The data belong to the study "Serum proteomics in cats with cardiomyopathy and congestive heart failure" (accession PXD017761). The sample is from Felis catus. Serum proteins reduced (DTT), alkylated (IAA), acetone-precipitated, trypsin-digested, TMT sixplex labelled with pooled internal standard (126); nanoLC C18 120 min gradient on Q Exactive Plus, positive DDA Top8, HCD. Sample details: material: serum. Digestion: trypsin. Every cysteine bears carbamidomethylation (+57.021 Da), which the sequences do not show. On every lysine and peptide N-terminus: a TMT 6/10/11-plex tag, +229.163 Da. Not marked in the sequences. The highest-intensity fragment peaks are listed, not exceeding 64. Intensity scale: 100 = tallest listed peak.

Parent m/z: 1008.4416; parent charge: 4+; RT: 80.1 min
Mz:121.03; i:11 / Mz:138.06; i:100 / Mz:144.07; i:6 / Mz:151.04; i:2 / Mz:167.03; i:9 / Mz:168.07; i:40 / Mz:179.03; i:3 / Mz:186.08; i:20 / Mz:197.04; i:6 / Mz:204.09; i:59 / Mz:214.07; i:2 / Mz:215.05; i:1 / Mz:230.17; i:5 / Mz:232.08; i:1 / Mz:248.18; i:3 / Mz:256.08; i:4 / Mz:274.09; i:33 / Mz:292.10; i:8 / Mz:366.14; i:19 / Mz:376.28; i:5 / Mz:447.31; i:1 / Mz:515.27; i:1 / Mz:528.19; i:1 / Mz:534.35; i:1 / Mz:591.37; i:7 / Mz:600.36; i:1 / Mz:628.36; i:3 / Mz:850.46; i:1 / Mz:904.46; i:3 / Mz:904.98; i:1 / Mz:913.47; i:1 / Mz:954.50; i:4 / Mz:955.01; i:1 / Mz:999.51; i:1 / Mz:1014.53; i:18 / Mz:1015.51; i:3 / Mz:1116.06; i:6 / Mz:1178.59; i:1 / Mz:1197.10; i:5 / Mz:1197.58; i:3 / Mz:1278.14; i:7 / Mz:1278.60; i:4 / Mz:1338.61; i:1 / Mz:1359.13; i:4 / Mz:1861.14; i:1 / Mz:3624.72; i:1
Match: N(HexNAc4Hex5NeuAc2)SSLCALCVGSAK with an M+1 precursor
Confidence: probable, 90%
PTMs: an N-glycan of composition HexNAc4Hex5NeuAc2 on N1
Theoretical neutral mass: 4028.7364 Da
Cleavages seen: 5 of 12
From protein: Serotransferrin (TF, A0ABI7XZV6)
Residues: 517-529
Neutral mass: 4029.737 Da (M+1 peak)
Order taken from the database: N1-L7, C8-V9
Fragment matches:
Mz:121.03; i:11; id:? / Mz:138.06; i:100; id:oxonium HexNAc fragment / Mz:144.07; i:6; id:oxonium HexNAc fragment / Mz:151.04; i:2; id:? / Mz:167.03; i:9; id:? / Mz:168.07; i:40; id:oxonium HexNAc-2H2O / Mz:179.03; i:3; id:? / Mz:186.08; i:20; id:oxonium HexNAc-H2O / Mz:197.04; i:6; id:? / Mz:204.09; i:59; id:oxonium HexNAc / Mz:214.07; i:2; id:? / Mz:215.05; i:1; id:? / Mz:230.17; i:5; id:intact tag / Mz:232.08; i:1; id:? / Mz:248.18; i:3; id:? / Mz:256.08; i:4; id:? / Mz:274.09; i:33; id:oxonium NeuAc-H2O / Mz:292.10; i:8; id:oxonium NeuAc / Mz:366.14; i:19; id:oxonium HexHexNAc / Mz:376.28; i:5; id:y(1) / Mz:447.31; i:1; id:y(2) / Mz:515.27; i:1; id:? / Mz:528.19; i:1; id:oxonium Hex2HexNAc / Mz:534.35; i:1; id:y(3) / Mz:591.37; i:7; id:y(4) / Mz:600.36; i:1; id:? / Mz:628.36; i:3; id:? / Mz:850.46; i:1; id:y(6) / Mz:904.46; i:3; id:? / Mz:904.98; i:1; id:? / Mz:913.47; i:1; id:? / Mz:954.50; i:4; id:? / Mz:955.01; i:1; id:? / Mz:999.51; i:1; id:? / Mz:1014.53; i:18; id:Y1 2+ / Mz:1015.51; i:3; id:? / Mz:1116.06; i:6; id:Y2 2+ / Mz:1178.59; i:1; id:? / Mz:1197.10; i:5; id:Y3 2+ / Mz:1197.58; i:3; id:? / Mz:1278.14; i:7; id:Y4 2+ / Mz:1278.60; i:4; id:? / Mz:1338.61; i:1; id:? / Mz:1359.13; i:4; id:Y5 2+ / Mz:1861.14; i:1; id:? / Mz:3624.72; i:1; id:?